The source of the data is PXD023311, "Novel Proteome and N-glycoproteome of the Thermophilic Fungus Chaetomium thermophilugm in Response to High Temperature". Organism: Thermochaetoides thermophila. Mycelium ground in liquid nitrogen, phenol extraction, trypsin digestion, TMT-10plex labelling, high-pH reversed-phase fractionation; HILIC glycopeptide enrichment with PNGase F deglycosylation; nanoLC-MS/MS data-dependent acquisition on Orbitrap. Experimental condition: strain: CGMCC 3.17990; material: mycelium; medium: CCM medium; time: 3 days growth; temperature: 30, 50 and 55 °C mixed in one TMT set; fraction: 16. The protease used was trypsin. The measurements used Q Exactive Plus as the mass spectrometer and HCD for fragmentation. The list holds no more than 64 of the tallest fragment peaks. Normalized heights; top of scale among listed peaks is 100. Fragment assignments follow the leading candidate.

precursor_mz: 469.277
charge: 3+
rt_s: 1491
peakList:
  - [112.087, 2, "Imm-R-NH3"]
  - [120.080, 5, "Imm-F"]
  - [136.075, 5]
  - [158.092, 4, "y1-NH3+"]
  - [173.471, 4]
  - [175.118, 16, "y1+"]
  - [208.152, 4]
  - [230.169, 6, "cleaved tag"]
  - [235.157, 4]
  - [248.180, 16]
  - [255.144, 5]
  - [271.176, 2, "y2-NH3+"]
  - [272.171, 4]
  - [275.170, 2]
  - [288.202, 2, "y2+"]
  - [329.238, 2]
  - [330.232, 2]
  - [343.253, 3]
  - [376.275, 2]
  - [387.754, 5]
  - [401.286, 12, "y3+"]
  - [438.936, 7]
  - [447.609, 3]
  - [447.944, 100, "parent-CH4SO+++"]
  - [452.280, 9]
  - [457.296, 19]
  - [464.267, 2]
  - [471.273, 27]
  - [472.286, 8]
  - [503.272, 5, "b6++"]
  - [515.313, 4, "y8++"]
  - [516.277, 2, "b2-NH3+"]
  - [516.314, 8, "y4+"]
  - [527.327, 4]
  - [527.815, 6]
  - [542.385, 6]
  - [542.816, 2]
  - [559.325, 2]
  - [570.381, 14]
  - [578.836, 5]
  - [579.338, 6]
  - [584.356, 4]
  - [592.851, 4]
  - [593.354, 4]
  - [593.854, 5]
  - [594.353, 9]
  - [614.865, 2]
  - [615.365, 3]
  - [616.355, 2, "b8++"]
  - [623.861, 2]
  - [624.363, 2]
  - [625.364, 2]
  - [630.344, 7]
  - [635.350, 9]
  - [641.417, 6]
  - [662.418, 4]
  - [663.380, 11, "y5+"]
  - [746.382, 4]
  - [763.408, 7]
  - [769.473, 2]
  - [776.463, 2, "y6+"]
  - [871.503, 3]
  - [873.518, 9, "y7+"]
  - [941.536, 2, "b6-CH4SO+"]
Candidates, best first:
- (tmt)-M(ox)RPLFDILR (99%)
Elemental formula: C61[13C]4H109N16[15N]O15S; Monoisotopic mass: 1404.8114 Da; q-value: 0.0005; Taxon: Chaetomium thermophilum; Observed mass: 1404.809 Da